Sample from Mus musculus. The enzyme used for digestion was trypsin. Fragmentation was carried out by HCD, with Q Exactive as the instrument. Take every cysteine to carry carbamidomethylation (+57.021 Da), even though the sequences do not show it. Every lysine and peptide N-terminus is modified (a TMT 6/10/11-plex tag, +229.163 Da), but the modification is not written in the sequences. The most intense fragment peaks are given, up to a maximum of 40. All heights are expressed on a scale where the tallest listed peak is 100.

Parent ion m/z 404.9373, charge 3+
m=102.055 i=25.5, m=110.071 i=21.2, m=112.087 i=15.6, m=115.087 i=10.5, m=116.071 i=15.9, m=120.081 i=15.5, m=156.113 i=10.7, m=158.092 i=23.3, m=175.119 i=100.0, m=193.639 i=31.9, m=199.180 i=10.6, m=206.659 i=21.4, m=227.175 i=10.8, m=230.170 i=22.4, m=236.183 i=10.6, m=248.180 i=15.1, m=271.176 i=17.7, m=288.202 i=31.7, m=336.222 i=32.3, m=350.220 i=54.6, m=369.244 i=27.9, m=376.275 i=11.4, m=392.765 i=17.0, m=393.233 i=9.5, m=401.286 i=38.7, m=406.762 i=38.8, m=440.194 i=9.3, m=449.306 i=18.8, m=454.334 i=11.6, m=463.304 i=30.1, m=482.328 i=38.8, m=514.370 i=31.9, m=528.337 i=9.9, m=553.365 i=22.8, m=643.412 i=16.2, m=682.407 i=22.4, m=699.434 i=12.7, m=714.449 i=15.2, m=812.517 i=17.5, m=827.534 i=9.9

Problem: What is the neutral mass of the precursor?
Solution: Neutral mass = 3 × (m/z − 1.00728) = 1211.790 Da.

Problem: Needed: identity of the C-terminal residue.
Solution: Arginine, symbol R.

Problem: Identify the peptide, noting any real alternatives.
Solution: RLAELLLR
Chance of being right: 0.99

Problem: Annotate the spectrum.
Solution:
- 102.055: Imm-E
- 112.087: Imm-R-NH3
- 158.092: y1-NH3
- 175.119: y1
- 193.639: b1(2+)
- 199.180: internal LL-CO
- 227.175: internal LL
- 230.170: tag ion
- 271.176: y2-NH3
- 288.202: y2
- 350.220: b4(2+)
- 401.286: y3
- 406.762: b5(2+)
- 463.304: b6(2+)
- 482.328: b2-NH3
- 514.370: y4
- 553.365: b3-NH3
- 643.412: y5
- 682.407: b4-NH3
- 699.434: b4
- 714.449: y6
- 812.517: b5
- 827.534: y7

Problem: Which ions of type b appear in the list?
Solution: b1, b4, b5 and b6.